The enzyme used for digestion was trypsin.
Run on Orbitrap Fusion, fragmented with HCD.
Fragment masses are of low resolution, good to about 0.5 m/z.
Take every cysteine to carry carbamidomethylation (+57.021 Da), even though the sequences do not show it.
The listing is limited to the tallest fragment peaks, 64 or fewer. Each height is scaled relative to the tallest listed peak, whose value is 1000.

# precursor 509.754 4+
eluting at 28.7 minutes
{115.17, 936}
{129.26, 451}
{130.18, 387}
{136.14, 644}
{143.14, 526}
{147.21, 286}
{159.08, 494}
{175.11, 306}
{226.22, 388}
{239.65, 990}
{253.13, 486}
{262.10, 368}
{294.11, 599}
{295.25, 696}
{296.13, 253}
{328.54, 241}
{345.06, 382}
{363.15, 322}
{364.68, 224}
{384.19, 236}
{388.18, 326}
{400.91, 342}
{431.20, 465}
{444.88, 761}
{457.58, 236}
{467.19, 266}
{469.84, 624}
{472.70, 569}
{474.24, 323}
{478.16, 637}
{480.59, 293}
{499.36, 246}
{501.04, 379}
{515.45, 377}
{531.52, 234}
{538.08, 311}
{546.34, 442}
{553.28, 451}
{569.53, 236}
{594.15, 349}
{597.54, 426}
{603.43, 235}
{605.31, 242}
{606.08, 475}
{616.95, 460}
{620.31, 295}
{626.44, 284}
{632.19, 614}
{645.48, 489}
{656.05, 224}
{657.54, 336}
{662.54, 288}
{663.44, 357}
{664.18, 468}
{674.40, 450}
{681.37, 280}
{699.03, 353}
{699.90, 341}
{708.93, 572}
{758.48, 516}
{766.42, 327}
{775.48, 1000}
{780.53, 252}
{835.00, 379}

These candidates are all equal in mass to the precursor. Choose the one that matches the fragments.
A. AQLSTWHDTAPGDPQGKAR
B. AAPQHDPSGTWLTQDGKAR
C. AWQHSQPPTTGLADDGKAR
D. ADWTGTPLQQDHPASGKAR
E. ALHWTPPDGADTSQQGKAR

Result: B, AAPQHDPSGTWLTQDGKAR. Ion matches (b and y): 8 for A, 21 for B, 10 for C, 10 for D and 8 for E.

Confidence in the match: 0.99
Ions assigned: 775.48 y7 | 115.17 a2 | 708.93 y13(2+) | 143.14 b2 | 159.08 Imm-W | 253.13 b5(2+) | 431.20 b9(2+) or y4 | 616.95 y11(2+) | 674.40 y6 | 546.34 y5 | 835.00 y15(2+) | 766.42 y14(2+) | 538.08 y9(2+) | 175.11 y1 | 620.31 b6 | 656.05 y18(3+)